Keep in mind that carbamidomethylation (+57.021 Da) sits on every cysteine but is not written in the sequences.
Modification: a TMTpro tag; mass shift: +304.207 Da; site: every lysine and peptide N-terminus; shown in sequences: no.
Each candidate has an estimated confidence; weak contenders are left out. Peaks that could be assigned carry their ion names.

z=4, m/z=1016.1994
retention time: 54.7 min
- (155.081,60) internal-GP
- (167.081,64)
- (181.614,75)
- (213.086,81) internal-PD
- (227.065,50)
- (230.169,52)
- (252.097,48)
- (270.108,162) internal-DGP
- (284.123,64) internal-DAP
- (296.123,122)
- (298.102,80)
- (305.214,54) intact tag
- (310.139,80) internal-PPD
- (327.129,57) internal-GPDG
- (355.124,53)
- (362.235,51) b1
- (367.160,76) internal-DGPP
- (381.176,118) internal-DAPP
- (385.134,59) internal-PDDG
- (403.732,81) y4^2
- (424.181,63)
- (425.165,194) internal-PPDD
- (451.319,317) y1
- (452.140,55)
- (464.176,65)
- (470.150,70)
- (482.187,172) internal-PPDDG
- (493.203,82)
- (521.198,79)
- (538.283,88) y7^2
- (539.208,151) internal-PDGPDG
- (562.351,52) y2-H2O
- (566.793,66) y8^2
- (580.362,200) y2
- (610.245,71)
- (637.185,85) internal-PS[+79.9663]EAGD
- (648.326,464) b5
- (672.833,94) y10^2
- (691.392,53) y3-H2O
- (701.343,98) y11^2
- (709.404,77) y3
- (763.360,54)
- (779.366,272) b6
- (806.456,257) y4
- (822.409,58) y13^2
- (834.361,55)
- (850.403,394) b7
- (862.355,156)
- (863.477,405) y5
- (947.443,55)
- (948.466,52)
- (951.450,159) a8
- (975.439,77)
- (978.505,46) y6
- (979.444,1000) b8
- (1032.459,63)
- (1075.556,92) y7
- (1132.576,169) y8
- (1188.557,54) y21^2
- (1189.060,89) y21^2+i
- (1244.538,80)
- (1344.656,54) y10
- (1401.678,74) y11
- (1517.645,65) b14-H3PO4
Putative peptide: GGGGDMAEPS[+79.9663]EAGDAPPDDGPPGELGPDGPDGPEEK
How sure: almost certain
Also possible: none
Calculated mass: 4060.7654 Da | Cleavages seen: 17 of 35 | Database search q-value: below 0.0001 | Source protein: U1 small nuclear ribonucleoprotein 70 kDa (SNRNP70, P08621) | Residues: 311-346

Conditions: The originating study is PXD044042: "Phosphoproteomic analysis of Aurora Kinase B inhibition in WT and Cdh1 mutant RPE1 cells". Origin (species): Homo sapiens. Sample conditions: strain: RPE1; material: cells; tmt mix: wild type and Cdh1 mutant, barasertib and untreated. Proteolytic enzyme: trypsin. Acquired on Orbitrap Eclipse with HCD.